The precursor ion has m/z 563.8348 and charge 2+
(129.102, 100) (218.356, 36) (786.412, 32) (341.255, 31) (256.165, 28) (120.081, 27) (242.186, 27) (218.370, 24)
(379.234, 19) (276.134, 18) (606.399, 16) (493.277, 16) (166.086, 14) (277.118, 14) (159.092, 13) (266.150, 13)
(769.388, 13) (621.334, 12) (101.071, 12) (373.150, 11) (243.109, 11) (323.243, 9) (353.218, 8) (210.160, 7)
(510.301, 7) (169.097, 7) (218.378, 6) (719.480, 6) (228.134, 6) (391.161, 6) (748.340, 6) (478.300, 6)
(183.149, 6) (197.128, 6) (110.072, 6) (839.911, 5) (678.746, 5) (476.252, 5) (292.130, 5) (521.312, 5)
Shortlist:
#1 LKVPPAINQF (prob. 99%)
PTMs: none
Formula: C54H87N13O13
Calculated monoisotopic mass: 1125.6546 Da
Protein match: Large ribosomal subunit protein eL8 (Rpl7a, P12970)
Neutral mass: 1125.655 Da
Cleavage: one end was not made by the enzyme
Residues the ladder does not order: L1-K2, P4-A6, N8-Q9
Peak labels: y(7)+ at 786.41, b(3)+ at 341.26, F immonium at 120.08, b(2)+ at 242.19, internal PPAI at 379.23, y(2)-H2O+ at 276.13, b(6)+ at 606.40, internal PPAIN at 493.28, y(1)+ at 166.09, y(2)-NH3+ at 277.12, internal PPA at 266.15, y(7)-NH3+ at 769.39, internal PPAINQ at 621.33, Q immonium at 101.07, b(3)-H2O+ at 323.24, b(7)+ at 719.48, y(3)-NH3+ at 391.16

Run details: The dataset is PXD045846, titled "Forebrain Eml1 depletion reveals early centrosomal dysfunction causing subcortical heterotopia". Species sampled: Mus musculus. Sample details: strain: Neuro2A; material: cells; genotype: BioID-EML1 T243A mutant; treatment: biotin; dose: 0.05 mM; extract: streptavidin pull-down of biotinylated proteins. Enzyme: trypsin. MS2 spectra: HCD, acquired on Q Exactive.